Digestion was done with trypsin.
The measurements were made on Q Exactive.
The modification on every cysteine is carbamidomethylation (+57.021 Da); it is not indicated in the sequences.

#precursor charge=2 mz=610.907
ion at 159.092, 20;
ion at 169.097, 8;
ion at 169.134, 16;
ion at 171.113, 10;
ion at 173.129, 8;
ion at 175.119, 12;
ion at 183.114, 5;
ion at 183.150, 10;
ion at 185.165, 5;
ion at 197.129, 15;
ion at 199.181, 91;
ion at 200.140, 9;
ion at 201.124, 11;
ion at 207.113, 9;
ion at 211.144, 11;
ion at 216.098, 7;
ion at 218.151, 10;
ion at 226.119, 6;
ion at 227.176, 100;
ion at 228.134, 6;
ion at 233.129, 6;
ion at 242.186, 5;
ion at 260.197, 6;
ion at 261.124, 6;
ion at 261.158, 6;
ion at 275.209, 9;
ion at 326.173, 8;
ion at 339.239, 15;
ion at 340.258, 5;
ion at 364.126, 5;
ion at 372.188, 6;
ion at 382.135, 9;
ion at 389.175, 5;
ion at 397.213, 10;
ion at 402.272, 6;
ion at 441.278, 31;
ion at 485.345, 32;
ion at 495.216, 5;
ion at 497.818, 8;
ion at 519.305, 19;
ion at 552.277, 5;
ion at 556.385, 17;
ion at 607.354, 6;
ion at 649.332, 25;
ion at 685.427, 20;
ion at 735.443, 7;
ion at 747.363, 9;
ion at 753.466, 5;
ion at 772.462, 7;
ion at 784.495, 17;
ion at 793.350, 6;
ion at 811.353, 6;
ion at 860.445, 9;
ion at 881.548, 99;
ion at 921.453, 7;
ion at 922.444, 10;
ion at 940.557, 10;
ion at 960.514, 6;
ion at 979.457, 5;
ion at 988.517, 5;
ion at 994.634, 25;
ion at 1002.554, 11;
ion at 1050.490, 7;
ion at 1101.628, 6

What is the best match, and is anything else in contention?
IILPVEAPIKK (0.99)

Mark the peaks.
169.097 = AP internal | 169.134 = PV-CO internal | 183.150 = LP-CO internal | 197.129 = PV internal | 199.181 = a2 | 211.144 = LP internal | 227.176 = b2 | 242.186 = IK internal | 275.209 = y2 | 326.173 = PVE internal | 339.239 = PIK internal | 340.258 = b3 | 441.278 = y8 2+ | 485.345 = y4 | 497.818 = y9 2+ | 556.385 = y5 | 685.427 = y6 | 784.495 = y7 | 881.548 = y8 | 994.634 = y9